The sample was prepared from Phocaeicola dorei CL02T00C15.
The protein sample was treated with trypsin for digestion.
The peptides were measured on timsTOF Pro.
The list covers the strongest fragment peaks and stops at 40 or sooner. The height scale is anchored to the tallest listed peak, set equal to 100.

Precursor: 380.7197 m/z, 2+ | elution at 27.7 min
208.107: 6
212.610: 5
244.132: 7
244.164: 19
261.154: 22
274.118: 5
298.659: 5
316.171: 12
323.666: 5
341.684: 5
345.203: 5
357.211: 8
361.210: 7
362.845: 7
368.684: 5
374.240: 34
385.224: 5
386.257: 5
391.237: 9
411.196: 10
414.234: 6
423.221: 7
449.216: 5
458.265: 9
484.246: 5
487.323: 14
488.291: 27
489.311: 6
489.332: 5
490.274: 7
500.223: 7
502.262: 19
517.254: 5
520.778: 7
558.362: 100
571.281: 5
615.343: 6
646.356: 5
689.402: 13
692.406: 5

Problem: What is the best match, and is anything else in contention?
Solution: AMAIINK, probable

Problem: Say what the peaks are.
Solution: 244.132 is y_2-NH3, 244.164 is y_4 2+, 261.154 is y_2, 274.118 is b_3, 316.171 is internal-MAI, 345.203 is y_6 2+, 357.211 is y_3-NH3, 374.240 is y_3, 487.323 is y_4, 558.362 is y_5, 689.402 is y_6

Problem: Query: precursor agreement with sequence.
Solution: We calculate m/z 380.7229, so the error is -8.5 ppm.